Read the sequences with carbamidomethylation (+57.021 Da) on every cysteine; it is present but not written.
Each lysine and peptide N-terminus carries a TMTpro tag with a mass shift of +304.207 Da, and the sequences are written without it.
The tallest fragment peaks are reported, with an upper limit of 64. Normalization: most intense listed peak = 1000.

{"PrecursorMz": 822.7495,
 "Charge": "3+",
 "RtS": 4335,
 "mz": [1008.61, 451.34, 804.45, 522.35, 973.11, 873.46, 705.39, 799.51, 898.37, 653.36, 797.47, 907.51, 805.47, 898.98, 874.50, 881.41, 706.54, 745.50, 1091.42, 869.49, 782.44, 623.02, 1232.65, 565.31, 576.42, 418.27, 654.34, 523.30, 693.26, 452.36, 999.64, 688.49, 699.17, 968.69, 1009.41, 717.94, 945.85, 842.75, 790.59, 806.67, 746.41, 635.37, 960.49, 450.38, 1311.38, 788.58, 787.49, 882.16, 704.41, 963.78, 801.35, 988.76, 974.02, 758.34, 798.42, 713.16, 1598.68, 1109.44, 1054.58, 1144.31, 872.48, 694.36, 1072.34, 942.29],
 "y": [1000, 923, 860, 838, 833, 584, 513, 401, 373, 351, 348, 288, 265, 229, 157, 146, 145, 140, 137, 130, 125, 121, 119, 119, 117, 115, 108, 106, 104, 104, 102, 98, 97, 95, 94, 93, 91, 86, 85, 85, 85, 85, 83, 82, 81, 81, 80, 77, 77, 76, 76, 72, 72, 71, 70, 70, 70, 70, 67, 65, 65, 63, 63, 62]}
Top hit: LSAEPAPDFSDYSEMAK [99%]
Formula: C97[13C]14H170N20[15N]4O36S | Precursor error: -0.6 ppm | Share of listed intensity explained: 68% | Cleavages seen: 11 of 16 | Source protein: Reticulon-4 (RTN4, Q9NQC3) | Position in protein: 707-723 | Species: Homo sapiens
Peak identities:
418.27: b1
451.34: y1
452.36: y1 13C
522.35: y2
523.30: y2 13C
576.42: b3
635.37: y3-H2O
653.36: y3
654.34: y3 13C
705.39: b4
706.54: b4 13C
717.94: b11^2
782.44: y4
788.58: y11-H2O^2
790.59: b12-H2O^2
797.47: y11^2
799.51: b12^2
842.75: b13^2
869.49: y5
872.48: y13-H2O^2
873.46: b6
874.50: b6 13C
881.41: y13^2
898.37: b14-H2O^2
907.51: b14^2
945.85: y14^2
973.11: b15^2
999.64: b16-H2O^2
1008.61: b16^2
1232.65: b9

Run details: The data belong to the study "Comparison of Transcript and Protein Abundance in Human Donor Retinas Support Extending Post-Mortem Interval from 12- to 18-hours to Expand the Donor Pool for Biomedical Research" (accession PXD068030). Source organism: Homo sapiens. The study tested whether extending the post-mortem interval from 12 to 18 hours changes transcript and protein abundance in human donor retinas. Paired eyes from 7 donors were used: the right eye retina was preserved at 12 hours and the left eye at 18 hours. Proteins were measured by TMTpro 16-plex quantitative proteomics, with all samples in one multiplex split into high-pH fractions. Recorded for this sample: material: retina (macular punch inferior to fovea); mixed in multiplex: post-mortem interval 12 h and 18 h, 7 donors; fraction: high pH fraction 22% acetonitrile. For digestion, trypsin was used. The instrument in this experiment was Orbitrap Eclipse; ions were fragmented by CID. Expect fragment mass errors of up to 0.5 m/z.